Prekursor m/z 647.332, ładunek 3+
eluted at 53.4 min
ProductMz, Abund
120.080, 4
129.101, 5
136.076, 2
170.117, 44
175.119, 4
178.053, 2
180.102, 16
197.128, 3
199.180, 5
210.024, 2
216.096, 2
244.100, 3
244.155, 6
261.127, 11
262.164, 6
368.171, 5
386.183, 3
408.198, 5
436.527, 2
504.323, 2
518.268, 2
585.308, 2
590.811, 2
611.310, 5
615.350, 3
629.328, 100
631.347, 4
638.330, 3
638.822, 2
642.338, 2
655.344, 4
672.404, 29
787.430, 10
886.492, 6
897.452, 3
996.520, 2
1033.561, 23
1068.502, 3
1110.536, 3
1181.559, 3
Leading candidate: KNTDLYHC(+57.02)LLEHLQR (0.60); or anything else (0.40)
Annotation: 136.076 immonium Y | 175.119 y1 | 897.452 y14-H2O²⁺

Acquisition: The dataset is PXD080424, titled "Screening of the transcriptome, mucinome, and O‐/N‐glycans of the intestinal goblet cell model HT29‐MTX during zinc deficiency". Taxonomy: Homo sapiens. Digestion of the proteins employed trypsin. Fragment spectra were generated by HCD and measured on Orbitrap Eclipse.